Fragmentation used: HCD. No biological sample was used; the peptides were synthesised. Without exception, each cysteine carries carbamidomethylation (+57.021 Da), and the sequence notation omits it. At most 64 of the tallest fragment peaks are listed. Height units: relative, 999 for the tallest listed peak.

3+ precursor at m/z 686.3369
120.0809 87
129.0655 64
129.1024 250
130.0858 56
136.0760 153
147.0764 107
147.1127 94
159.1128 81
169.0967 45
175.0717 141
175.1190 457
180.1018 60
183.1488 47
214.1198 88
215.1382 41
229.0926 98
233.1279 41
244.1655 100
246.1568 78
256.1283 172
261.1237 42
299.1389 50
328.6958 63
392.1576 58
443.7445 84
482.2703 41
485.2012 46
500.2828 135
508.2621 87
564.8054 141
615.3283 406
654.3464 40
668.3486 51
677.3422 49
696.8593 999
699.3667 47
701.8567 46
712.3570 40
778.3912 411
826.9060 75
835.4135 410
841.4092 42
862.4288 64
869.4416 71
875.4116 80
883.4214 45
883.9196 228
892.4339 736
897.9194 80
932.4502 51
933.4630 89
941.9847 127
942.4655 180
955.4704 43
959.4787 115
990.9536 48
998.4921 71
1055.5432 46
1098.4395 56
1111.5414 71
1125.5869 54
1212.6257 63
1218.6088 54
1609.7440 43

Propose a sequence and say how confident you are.
SSVNNYYTLETERPLDR (confidence 0.99)

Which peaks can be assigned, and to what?
imm Y (136.08), a2 (147.08), b2 (175.07), y1 (175.12), internal VN (214.12), internal TL (215.14), internal NN (229.09), b3-18 (256.13), y5^2 (328.70), internal NNY (392.16), y7^2 (443.74), y4-18 (482.27), b5-17 (485.20), y4 (500.28), y8^2 (508.26), y9^2 (564.81), y10^2 (615.33), y11^2 (696.86), y12^2 (778.39), y13-17^2 (826.91), y13^2 (835.41), y7-17 (869.44), y14-18^2 (883.42), y14-17^2 (883.92), y14^2 (892.43), y15-17^2 (933.46), y8-17 (998.49), y10-17 (1212.63)

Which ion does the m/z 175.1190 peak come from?
The ion y1 accounts for m/z 175.1190: the last residue (R), charge 1+.

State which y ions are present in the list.
y1, y4, y5, y7, y8, y9, y10, y11, y12, y13 and y14.

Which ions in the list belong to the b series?
b2.